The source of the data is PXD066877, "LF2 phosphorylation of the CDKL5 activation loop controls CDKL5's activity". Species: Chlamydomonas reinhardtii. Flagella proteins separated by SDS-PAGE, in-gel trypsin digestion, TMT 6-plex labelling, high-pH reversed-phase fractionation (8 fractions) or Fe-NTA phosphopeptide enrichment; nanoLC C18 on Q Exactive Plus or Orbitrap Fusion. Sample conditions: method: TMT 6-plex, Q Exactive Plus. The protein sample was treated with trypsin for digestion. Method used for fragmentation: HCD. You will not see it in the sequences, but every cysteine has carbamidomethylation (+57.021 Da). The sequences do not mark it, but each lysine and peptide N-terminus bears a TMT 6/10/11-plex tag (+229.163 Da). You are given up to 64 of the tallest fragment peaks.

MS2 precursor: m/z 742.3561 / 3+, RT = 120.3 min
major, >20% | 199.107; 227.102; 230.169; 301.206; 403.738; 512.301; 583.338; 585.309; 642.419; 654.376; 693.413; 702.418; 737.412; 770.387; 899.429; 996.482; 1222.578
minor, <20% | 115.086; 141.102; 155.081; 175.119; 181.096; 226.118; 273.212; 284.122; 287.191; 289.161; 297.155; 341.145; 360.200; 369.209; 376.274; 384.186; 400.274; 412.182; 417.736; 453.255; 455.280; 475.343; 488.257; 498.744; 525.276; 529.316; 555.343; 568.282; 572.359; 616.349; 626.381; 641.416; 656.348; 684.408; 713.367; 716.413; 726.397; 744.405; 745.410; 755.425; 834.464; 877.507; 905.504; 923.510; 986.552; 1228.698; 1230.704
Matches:
1) GPAGAAT(ph)PAPEPEGGAPGAAGGR - 99%
Mods: phosphorylation on T7
Molecular formula: C88[13C]4H147N27[15N]O34P
Precursor mass error: -0.5 ppm
Share of listed intensity explained: 61%
Bonds covered: 16 of 22
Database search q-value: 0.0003
Protein match: Uncharacterized protein (CHLRE_10g443150v5, A0A2K3DAM9)
Neutral mass: 2224.046 Da
Explained peaks:
  155.081 PG internal
  175.119 y1
  199.107 PE-CO internal
  226.118 PAG internal
  227.102 PE internal
  230.169 whole tag
  284.122 PEG internal
  287.191 b1
  289.161 y3
  297.155 PAGA internal
  341.145 PEGG internal
  360.200 y4
  412.182 PEGGA internal
  455.280 b3
  488.257 y6
  498.744 y12(2+)
  512.301 b4
  555.343 a5
  568.282 y7-NH3
  583.338 b5
  585.309 y7
  626.381 a6
  654.376 b6
  656.348 y8
  713.367 y9
  737.412 b7-H3PO4
  770.387 y10
  834.464 b8-H3PO4
  899.429 y11
  905.504 b9-H3PO4
  996.482 y12
  1222.578 y14